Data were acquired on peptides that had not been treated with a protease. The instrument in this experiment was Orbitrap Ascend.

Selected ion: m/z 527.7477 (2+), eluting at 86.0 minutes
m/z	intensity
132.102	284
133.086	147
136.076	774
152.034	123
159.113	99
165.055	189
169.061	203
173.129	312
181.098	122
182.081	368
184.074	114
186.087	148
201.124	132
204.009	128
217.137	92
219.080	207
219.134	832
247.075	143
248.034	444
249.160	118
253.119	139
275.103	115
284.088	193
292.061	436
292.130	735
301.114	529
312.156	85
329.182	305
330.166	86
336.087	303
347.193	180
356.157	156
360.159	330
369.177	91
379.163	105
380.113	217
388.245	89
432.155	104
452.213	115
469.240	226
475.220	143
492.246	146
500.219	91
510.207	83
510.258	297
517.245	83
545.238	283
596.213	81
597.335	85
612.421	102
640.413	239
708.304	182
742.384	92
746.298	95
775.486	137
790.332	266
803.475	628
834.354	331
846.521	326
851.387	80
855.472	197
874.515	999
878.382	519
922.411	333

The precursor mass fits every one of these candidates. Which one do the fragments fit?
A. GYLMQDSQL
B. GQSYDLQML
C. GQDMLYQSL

C, peptide GQDMLYQSL. Tally of matched b and y ions: 3 for A, 2 for B and 9 for C.

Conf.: 0.99
Fragment assignments:
mz,ion
132.102,y1
136.076,immonium Y
169.061,b2-NH3
186.087,b2
201.124,y2-H2O
219.134,y2
284.088,b3-NH3
301.114,b3
329.182,y3-H2O
330.166,y3-NH3
347.193,y3
360.159,DML internal
379.163,YQS internal
432.155,b4
492.246,y4-H2O
510.258,y4
517.245,a5
545.238,b5
708.304,b6